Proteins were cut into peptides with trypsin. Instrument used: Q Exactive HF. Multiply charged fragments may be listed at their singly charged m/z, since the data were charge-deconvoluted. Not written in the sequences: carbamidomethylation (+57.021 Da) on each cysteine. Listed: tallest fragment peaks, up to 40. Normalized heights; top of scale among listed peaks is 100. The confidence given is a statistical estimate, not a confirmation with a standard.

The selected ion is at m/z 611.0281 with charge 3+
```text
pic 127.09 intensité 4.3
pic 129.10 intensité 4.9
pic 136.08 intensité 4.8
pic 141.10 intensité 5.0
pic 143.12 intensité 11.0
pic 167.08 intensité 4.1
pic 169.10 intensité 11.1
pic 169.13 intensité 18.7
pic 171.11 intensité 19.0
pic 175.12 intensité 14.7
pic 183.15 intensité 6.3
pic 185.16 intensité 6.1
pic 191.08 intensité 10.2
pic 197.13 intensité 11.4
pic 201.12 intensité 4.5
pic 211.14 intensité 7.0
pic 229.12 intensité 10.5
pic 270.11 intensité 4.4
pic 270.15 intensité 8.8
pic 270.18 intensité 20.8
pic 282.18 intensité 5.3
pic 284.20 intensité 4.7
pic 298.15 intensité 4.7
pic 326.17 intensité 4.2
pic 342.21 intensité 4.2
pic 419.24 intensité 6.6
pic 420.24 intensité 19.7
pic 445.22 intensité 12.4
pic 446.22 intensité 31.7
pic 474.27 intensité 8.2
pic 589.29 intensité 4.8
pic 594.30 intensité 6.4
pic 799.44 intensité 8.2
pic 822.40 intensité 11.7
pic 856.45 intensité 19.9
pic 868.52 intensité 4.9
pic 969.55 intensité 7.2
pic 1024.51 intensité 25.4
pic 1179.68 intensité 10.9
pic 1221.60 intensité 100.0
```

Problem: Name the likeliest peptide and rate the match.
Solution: AVVIPATPLLGPLDLADR - 99%

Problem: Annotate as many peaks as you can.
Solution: a2 = 143.12 | b2 = 171.11 | y1 = 175.12 | internal-PAT = 270.15 | b3 = 270.18 | internal-IPA = 282.18 | internal-LLG = 284.20 | internal-PLD = 326.17 | internal-LDL = 342.21 | y4 = 474.27 | y5 = 589.29 | y7 = 799.44 | y8 = 856.45 | y9 = 969.55 | y11 = 1179.68

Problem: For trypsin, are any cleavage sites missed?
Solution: None were missed.

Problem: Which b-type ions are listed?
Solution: b2 and b3.

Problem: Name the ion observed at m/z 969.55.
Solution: The m/z 969.55 peak is y9, meaning the last 9 residues (LGPLDLADR), charge 1+.